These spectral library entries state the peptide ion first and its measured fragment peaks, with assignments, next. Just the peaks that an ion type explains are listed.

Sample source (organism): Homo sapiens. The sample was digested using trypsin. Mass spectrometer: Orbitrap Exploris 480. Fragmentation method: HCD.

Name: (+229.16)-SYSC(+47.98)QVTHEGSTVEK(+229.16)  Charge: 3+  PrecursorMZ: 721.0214
110.071 (100) [immonium H]
211.119 (9) [int(TH-CO)]
221.104 (7) [int(TH-H2O)]
230.170 (47) [intact tag]
239.114 (37) [int(TH)]
249.099 (6) [int(HE-H2O)]
267.108 (18) [int(HE)]
289.208 (5) [a1]
317.202 (30) [b1]
320.172 (4) [int(VTH-H2O)]
338.180 (10) [int(VTH)]
368.154 (13) [int(THE)]
376.276 (38) [y1]
411.163 (3) [int(HEGS)]
452.272 (13) [a2]
462.256 (5) [b2-H2O]
480.265 (47) [b2]
505.318 (42) [y2]
539.303 (10) [a3]
549.289 (6) [b3-H2O]
558.297 (13) [y8++]
567.297 (56) [b3]
604.387 (24) [y3]
608.818 (6) [y9++]
658.362 (3) [y10++]
658.862 (4) [y10++ 13C]
700.276 (3) [b4-H2O]
705.440 (21) [y4]
713.380 (4) [y11-H2O++]
713.879 (10) [y11-NH3++]
718.294 (8) [b4]
774.452 (3) [y5-H2O]
792.466 (19) [y5]
831.474 (6) [y6-H2O]
846.349 (16) [b5]
849.490 (59) [y6]
960.510 (12) [y7-H2O]
978.530 (42) [y7]
1115.592 (4) [y8]
Confidence in the match: 90%

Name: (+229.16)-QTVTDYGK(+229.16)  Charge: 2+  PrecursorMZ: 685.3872
136.075 (4) [immonium Y]
230.170 (100) [intact tag]
330.235 (15) [a1]
358.228 (33) [b1]
376.274 (9) [y1]
431.283 (5) [a2]
433.298 (18) [y2]
442.244 (3) [b2-NH3]
459.276 (31) [b2]
530.345 (7) [a3]
558.350 (12) [b3]
579.326 (5) [y3-NH3]
596.359 (40) [y3]
659.395 (9) [b4]
711.387 (10) [y4]
757.385 (3) [b5-NH3]
774.419 (30) [b5]
795.423 (4) [y5-NH3]
812.437 (17) [y5]
911.515 (4) [y6]
995.513 (7) [y7-NH3]
1012.543 (12) [y7]
Confidence in the match: 99%